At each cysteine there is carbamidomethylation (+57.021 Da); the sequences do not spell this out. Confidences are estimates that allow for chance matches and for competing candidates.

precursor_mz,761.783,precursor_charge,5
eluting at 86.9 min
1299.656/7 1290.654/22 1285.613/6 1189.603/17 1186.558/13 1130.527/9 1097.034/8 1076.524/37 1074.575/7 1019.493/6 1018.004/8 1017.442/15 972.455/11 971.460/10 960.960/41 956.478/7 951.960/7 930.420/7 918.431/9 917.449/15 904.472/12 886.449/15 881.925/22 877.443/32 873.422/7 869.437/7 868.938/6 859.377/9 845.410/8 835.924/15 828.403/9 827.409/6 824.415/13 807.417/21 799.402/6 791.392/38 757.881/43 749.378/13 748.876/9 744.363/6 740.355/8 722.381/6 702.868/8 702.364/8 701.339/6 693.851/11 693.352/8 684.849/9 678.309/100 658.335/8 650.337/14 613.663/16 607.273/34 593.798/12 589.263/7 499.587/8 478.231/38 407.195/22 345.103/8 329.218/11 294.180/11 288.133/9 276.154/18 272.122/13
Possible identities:
1. LSKPCQNKTEISQVGTISAN(+0.98)NDKTIGDLIAEAMEK	strong, 90%
2. LSKPCQNKTEISQVGTISANN(+0.98)DKTIGDLIAEAMEK	very weak, 10%
These differ only in where the modification sits.
Elemental formula: C159H270N44O59S2
Matched intensity: 74%
Bonds covered: 24 of 34
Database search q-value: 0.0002
Protein: Chaperonin GroEL (groEL, A0A0K2G9S5)
Position in protein: 133-167
Organism: Nitrospira moscoviensis
Neutral mass: 3803.879 Da
What each peak is for the leading candidate:
y6 678.309
b13(2+) 757.881
y18(2+) 960.960
y7 791.392
y4 478.231
y10 1076.524
y5 607.273
b16-H2O(2+) 877.443
y16(2+) 881.925
y3 407.195
y12 1290.654
b14(2+) 807.417
y2 276.154
y11 1189.603
b15(2+) 835.924
y17(2+) 917.449
b16(2+) 886.449
b11(2+) 650.337
y15(2+) 824.415
internal-AEA 272.122
b13-H2O(2+)+i 749.378
y8 904.472
b10(2+) 593.798
b12(2+) 693.851
b3 329.218
b13-H2O(2+) 748.876
b7 828.403
b12-H2O(2+) 684.849
internal-N(+0.98)ND 345.103
y5-H2O 589.263
b11 1299.656
y18-H2O(2+) 951.960
y16-NH3(2+) 873.422
y9 1019.493
b15-NH3(2+) 827.409

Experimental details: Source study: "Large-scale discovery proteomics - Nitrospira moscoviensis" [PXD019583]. The sample comes from Nitrospira moscoviensis. Sample conditions: run type: fraction series; strain: M-1; genome: NZ_CP011801.1; material: cells; medium: NOB mineral salts medium with nitrite; setting: membrane bioreactor, steady state; extract: soluble protein fraction, high pH reversed-phase fractionated; fraction: high pH fraction 6. Digestion was done with trypsin. Instrument for these spectra: Q Exactive.